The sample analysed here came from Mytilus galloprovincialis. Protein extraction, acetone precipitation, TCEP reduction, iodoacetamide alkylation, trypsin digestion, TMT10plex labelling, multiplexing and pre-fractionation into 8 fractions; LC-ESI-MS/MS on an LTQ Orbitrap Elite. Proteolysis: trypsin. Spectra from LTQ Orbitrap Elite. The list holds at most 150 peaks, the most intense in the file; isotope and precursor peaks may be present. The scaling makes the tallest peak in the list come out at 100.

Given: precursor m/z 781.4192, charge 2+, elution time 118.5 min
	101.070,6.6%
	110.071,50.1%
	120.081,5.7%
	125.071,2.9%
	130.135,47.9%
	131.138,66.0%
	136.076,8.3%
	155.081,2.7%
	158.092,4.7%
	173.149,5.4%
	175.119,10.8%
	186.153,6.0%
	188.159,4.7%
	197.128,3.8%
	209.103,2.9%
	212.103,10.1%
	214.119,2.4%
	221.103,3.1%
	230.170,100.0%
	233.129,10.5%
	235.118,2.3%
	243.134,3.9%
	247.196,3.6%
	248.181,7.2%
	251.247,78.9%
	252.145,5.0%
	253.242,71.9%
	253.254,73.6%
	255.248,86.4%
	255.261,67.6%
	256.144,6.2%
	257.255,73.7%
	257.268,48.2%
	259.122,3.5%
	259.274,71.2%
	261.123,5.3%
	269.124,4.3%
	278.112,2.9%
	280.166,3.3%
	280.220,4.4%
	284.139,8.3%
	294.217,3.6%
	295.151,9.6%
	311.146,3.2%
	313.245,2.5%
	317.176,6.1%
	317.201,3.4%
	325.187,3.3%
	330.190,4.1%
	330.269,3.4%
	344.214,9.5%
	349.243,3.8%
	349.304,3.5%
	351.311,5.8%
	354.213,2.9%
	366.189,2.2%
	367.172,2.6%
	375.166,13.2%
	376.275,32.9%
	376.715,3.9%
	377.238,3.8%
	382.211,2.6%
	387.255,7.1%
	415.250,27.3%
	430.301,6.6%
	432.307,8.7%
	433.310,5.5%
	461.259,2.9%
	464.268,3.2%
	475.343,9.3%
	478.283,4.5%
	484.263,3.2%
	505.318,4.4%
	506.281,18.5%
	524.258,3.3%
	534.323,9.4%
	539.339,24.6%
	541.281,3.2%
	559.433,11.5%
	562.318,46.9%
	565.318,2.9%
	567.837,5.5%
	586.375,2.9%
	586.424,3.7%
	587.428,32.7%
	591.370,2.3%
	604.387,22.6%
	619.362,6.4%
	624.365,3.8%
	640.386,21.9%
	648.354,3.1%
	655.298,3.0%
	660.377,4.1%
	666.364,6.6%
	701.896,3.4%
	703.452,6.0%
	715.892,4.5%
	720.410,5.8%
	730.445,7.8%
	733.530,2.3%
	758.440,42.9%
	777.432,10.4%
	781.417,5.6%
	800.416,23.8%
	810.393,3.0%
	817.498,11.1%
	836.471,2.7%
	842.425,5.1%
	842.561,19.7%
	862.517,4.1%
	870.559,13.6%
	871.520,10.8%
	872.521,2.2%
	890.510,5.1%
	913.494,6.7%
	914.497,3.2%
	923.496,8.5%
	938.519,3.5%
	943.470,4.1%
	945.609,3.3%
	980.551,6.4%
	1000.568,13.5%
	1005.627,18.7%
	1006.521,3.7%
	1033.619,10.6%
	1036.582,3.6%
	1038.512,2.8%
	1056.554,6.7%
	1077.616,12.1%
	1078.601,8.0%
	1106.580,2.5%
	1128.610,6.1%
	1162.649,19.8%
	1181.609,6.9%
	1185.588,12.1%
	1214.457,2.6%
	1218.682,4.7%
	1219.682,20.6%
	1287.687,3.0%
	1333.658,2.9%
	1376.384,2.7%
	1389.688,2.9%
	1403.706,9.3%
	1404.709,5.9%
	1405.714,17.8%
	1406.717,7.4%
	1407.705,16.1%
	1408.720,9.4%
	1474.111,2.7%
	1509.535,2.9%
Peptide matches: {"[+229.1629]-FEITGIMGTAHR": 0.90}
PTMs: a TMT 6/10/11-plex tag on the N-terminus; Precursor mass error: -3.0 ppm; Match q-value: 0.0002; Observed mass: 1560.824 Da; Residues the ladder does not order: T9-H11
Assignments: 110.071 = Imm-H, 120.081 = Imm-F, 130.135 = reporter ion, 131.138 = reporter ion, 158.092 = y1-17, 175.119 = y1, 230.170 = tag ion, 295.151 = y2-17, 349.243 = a1, 366.189 = y3-17, 377.238 = b1, 478.283 = a2, 484.263 = y4, 506.281 = b2, 524.258 = y5-17, 541.281 = y5, 591.370 = a3, 619.362 = b3, 655.298 = y6-17, 720.410 = b4, 777.432 = b5, 781.417 = prec(2+), 842.425 = y8, 862.517 = a6, 890.510 = b6, 943.470 = y9, 1056.554 = y10, 1185.588 = y11
Another precursor seems to contribute: [+229.1629]-K[+229.1629]PWYEGPNIC[+57.0215]TYK[+229.1629] [z=3] - 376.275 = y1, 539.339 = y2, 640.386 = y3, 800.416 = y4, 870.559 = b3, 913.494 = y5, 1033.619 = b4, 1181.609 = y8, 1219.682 = b6